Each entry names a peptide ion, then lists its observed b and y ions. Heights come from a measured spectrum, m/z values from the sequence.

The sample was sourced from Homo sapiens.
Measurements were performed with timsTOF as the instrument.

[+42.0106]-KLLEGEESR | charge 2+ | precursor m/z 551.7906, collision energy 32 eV
(262.151 0.28) y2;
(284.197 0.30) b2;
(391.194 0.07) y3;
(397.281 0.19) b3;
(520.236 0.09) y4;
(526.324 0.19) b4;
(577.258 0.54) y5;
(706.300 0.85) y6;
(712.388 0.14) b6;
(819.384 1.00) y7;
(841.430 0.23) b7;
(932.468 0.56) y8

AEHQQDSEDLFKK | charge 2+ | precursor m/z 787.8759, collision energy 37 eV
(275.208 0.42) y2;
(338.146 0.79) b3;
(422.276 1.00) y3;
(466.204 0.59) b4;
(535.360 0.58) y4;
(594.263 0.25) b5;
(709.290 0.18) b6;
(796.322 0.51) b7;
(866.462 0.37) y7;
(981.489 0.34) y8;
(1040.392 0.42) b9;
(1109.547 0.33) y9;
(1153.476 0.21) b10;
(1237.606 0.36) y10;
(1300.544 0.19) b11;
(1428.639 0.37) b12

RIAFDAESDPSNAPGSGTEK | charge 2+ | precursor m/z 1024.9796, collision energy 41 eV
(675.331 1.00) y7;
(746.368 0.81) y8;
(1005.464 1.00) b9;
(1374.628 0.87) b13;
(1446.634 0.45) y15

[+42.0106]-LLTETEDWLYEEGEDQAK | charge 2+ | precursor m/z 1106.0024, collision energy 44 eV
(218.150 0.48) y2;
(346.208 0.39) y3;
(461.235 0.95) y4;
(499.276 1.00) b4;
(590.278 0.67) y5;
(600.324 0.71) b5;
(647.299 0.75) y6;
(729.367 0.64) b6;
(776.342 0.58) y7;
(844.393 0.88) b7;
(905.385 0.50) y8;
(1030.473 0.55) b8;
(1068.448 0.57) y9;
(1143.557 0.35) b9;
(1181.532 0.97) y10;
(1306.620 0.33) b10